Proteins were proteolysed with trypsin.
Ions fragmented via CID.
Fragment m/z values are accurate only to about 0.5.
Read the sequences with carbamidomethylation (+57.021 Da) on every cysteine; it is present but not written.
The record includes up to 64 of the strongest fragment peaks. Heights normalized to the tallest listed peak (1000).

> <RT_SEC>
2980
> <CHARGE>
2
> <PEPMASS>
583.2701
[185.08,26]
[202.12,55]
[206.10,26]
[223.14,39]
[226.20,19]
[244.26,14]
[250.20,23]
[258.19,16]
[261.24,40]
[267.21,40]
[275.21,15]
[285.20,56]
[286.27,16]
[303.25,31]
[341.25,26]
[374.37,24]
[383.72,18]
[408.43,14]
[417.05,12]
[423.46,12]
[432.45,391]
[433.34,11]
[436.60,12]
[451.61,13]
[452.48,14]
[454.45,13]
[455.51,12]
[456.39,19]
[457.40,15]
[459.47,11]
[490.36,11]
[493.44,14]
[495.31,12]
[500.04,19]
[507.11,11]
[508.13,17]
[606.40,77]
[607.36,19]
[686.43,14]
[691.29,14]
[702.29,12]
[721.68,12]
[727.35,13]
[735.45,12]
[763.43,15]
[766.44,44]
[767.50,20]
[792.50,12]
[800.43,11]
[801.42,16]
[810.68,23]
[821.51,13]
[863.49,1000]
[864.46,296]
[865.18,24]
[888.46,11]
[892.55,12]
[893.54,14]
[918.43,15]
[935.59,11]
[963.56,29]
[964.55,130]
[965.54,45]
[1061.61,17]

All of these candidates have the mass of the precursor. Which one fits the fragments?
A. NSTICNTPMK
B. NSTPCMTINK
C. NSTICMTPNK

(B)

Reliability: 0.99
Annotated peaks: 261.24 -> y2; 374.37 -> y3; 606.40 -> y5; 766.44 -> y6; 863.49 -> y7; 432.45 -> y7(2+); 964.55 -> y8; 202.12 -> b2; 303.25 -> b3; 185.08 -> b2-NH3; 285.20 -> b3-H2O; 607.36 -> y5 M+1; 767.50 -> y6 M+1; 864.46 -> y7 M+1; 965.54 -> y8 M+1